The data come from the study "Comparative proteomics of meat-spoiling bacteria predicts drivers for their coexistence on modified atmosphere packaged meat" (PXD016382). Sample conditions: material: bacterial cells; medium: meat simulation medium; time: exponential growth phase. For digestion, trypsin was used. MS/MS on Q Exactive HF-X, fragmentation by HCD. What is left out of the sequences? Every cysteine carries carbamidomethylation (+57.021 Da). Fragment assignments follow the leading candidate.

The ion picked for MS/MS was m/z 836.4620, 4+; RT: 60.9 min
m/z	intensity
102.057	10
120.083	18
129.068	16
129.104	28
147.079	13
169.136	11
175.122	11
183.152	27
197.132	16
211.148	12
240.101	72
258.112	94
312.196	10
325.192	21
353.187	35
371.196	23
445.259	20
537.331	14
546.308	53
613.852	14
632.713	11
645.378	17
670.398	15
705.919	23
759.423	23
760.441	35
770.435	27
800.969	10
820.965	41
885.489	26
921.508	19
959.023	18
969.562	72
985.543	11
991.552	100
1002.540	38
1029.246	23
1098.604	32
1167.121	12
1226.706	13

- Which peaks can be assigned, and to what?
  102.057 a1; 120.083 imm(F); 175.122 y1; 183.152 internal LP-CO; 211.148 internal LP; 240.101 b2-H2O; 258.112 b2; 312.196 internal PIT; 325.192 internal PLN; 353.187 b3-H2O; 371.196 b3; 445.259 y4; 546.308 y5; 613.852 y11²⁺; 645.378 y6; 670.398 y12²⁺; 705.919 y13²⁺; 759.423 y7; 770.435 y14²⁺; 820.965 y15²⁺; 885.489 y16²⁺; 921.508 y25³⁺; 959.023 y17²⁺; 969.562 y9; 991.552 y27³⁺; 1002.540 y18²⁺; 1029.246 y28³⁺; 1098.604 y10; 1167.121 y21²⁺; 1226.706 y11

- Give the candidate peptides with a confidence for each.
  EQLPITSLKDTLSFETEALKEPLNVTGNVR 99%

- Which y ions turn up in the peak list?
  y1, y4, y5, y6, y7, y9, y10, y11, y12, y13, y14, y15, y16, y17, y18, y21, y25, y27 and y28.

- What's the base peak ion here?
  The peak at m/z 991.552 comes from y27³⁺, that is, the last 27 residues (PITSLKDTLSFETEALKEPLNVTGNVR), charge 3+.

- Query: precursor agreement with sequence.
  Calc. m/z 836.4502, error +14.1 ppm.

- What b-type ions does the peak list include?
  b2 and b3.